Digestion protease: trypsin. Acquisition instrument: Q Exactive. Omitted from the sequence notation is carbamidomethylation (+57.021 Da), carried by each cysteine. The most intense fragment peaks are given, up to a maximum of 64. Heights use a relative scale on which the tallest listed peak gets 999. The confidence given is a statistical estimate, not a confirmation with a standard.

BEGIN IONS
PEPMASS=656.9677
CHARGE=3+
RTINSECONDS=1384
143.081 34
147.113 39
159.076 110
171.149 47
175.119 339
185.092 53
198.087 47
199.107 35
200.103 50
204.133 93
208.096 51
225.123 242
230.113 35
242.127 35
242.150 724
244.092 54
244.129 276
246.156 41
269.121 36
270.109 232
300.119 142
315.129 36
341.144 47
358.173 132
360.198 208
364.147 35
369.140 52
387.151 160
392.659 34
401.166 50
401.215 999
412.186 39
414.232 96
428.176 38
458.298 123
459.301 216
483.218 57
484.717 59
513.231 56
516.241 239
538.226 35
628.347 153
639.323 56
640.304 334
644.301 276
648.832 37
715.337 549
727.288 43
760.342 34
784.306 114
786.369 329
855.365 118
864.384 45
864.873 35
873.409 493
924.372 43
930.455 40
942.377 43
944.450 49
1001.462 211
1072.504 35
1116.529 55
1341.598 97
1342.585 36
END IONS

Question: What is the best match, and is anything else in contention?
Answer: IQPSDSPGDAGASAAQDPER - very strong

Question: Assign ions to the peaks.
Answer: y1 (175.12); y3 (401.22); y4 (516.24); y5 (644.30); y6 (715.34); y6++ (358.17); y7 (786.37); y8 (873.41); y9 (944.45); y10 (1001.46); y11 (1072.50); y14 (1341.60); y18++ (864.38); b2 (242.15); y18-H2O++ (855.37); b2-NH3 (225.12); internal AA (143.08); internal AS (159.08); internal PS (185.09); internal AQ (200.10); internal ASA (230.11); internal QD (244.09); internal PGD (270.11); internal PSD (300.12); internal AQD (315.13); internal QDP (341.14); internal PSDS (387.15); internal AQDP (412.19); internal QPSD (428.18)

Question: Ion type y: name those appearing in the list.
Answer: y1, y3, y4, y5, y6, y7, y8, y9, y10, y11, y14 and y18.

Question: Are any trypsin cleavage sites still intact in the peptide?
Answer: No.

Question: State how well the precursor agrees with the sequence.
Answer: The m/z should be 656.9680 in theory, so the error is -0.4 ppm.

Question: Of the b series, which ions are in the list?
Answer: b2.